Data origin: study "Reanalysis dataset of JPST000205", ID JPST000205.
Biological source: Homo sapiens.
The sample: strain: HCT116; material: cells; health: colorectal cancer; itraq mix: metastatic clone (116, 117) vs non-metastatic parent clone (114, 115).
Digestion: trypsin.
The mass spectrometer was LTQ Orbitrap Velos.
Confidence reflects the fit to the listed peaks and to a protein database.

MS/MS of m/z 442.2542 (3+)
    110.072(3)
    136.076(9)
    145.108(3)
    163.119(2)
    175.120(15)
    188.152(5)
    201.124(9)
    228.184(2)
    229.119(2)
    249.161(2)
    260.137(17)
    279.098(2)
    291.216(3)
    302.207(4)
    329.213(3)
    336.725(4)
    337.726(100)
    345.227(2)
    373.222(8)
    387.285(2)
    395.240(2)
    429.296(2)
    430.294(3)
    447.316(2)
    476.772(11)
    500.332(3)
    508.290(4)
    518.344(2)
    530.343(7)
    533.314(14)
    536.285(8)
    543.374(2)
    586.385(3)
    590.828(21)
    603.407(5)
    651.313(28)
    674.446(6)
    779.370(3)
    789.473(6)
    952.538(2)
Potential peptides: {"[+144.1021]-DLYDAGVK[+144.1021]R": 0.99}
Chemical formula: C53[13C]6H97N15[15N]2O17
Calculated mass: 1323.7390 Da
Share of listed intensity explained: 80%
Bonds covered: 8 of 8
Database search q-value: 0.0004
Annotation: 175.120 -> y1, 447.316 -> y2, 603.407 -> y4, 302.207 -> y4^2, 674.446 -> y5, 337.726 -> y5^2, 789.473 -> y6, 395.240 -> y6^2, 952.538 -> y7, 476.772 -> y7^2, 533.314 -> y8^2, 260.137 -> b1, 373.222 -> b2, 536.285 -> b3, 651.313 -> b4, 779.370 -> b6, 430.294 -> y2-NH3, 586.385 -> y4-NH3, 329.213 -> y5-NH3^2, 345.227 -> a2, 508.290 -> a3, 279.098 -> internal YD, 429.296 -> internal GVK[+144.1021], 500.332 -> internal AGVK[+144.1021], 136.076 -> immonium Y, 145.108 -> whole tag